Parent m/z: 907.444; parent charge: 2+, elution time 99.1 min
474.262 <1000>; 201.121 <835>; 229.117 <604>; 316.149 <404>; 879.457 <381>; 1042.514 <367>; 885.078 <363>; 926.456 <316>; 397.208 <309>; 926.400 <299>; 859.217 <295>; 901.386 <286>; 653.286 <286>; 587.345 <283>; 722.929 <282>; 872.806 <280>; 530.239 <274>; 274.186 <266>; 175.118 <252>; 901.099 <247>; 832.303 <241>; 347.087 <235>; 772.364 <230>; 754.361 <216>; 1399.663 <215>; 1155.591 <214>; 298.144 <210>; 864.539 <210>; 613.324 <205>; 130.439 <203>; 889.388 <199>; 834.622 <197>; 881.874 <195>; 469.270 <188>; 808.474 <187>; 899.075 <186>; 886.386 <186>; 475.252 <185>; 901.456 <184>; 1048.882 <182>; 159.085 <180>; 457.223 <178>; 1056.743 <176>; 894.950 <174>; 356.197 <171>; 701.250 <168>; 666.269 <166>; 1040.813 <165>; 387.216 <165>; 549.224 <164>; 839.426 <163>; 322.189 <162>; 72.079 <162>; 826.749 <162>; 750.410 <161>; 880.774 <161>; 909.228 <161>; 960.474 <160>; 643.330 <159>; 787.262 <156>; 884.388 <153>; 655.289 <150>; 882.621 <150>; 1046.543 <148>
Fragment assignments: 175.118 = y1 +R, 274.186 = y2 +V, 474.262 = y4 +AE, 587.345 = y5 +I, 750.410 = y6 +Y, 879.457 = y7 +E, 1042.514 = y8 +Y, 1155.591 = y9 +L, 1399.663 = y11 +DE, 229.117 = b2 +VE, 316.149 = b3 +S, 530.239 = b5 +VD, 772.364 = b7 +EL, 298.144 = b3-H2O, 397.208 = b4-H2O, 754.361 = b7-H2O, 201.121 = a2, 457.223 = internal VDEL, 72.079 = imm(V)
Top candidate: VESVDELYEYIAEVR (0.99)
Calculated monoisotopic mass: 1812.8782 Da; Share of listed intensity explained: 42%; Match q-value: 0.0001; From protein: Electron transfer flavoprotein alpha/beta-subunit (fixA, I3R5W3); Location: 245-259; Measured neutral mass: 1812.873 Da

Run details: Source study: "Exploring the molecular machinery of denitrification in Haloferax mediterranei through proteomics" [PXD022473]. The sample material stems from Haloferax mediterranei ATCC 33500. For digestion, trypsin was used. The technique used to fragment the peptides was CID.